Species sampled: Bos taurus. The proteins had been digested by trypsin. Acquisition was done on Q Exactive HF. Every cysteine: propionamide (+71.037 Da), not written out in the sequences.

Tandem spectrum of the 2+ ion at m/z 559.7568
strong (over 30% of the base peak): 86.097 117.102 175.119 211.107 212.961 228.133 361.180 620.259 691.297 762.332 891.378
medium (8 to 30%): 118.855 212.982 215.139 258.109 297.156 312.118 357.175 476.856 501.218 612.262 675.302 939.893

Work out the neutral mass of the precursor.
A neutral mass of 1117.499 Da follows from (m/z − 1.00728) × 2.

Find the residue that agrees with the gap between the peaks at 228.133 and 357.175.
Observed 129.042, residue mass 129.043, matched to glutamate (E).

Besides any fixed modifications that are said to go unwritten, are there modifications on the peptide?
Nope.

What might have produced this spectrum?
VQEAAGSDGER [secure]

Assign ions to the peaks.
y1 (175.119) | y3 (361.180) | y6 (620.259) | y7 (691.297) | y8 (762.332) | y9 (891.378) | b2 (228.133) | b3 (357.175) | y10-H2O 2+ (501.218) | b2-NH3 (211.107) | int(QE) (258.109)

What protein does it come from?
FERM domain-containing protein 8 (FRMD8, A5PK03), residues 237 to 247.

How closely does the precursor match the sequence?
The m/z should be 559.7573 in theory, so the error is -0.8 ppm.

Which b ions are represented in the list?
b2 and b3.